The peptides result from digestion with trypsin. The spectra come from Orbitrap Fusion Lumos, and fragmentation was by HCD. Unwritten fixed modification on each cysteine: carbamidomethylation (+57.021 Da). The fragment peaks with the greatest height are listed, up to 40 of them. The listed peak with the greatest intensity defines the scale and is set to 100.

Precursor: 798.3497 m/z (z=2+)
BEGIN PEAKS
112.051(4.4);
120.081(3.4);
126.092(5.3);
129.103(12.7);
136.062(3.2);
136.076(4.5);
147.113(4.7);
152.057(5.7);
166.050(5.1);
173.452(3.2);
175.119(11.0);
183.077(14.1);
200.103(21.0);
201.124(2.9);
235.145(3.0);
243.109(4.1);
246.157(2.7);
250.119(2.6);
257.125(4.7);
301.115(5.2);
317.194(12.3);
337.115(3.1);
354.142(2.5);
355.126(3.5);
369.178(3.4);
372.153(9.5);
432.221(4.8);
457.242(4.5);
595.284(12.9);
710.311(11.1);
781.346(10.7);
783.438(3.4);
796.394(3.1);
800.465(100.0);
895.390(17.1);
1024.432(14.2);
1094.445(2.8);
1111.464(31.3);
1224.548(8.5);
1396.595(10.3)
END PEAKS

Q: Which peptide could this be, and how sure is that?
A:
1. AQGDLSENADYDAAR | near certain

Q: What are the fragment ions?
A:
ion	m/z
y1	175.119
y2	246.157
y3	317.194
y4	432.221
y5	595.284
y6	710.311
y7	781.346
y8	895.390
y9	1024.432
y10	1111.464
y11	1224.548
y13	1396.595
b2	200.103
b3	257.125
b4	372.153
y10-NH3	1094.445
b2-NH3	183.077
b4-H2O	354.142
b4-NH3	355.126
LS internal	201.124
QGD internal	301.115
Imm-Y	136.076

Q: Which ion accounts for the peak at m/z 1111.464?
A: m/z 1111.464 is identified as y10, representing the last 10 residues (SENADYDAAR), charge 1+.

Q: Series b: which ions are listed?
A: b2, b3 and b4.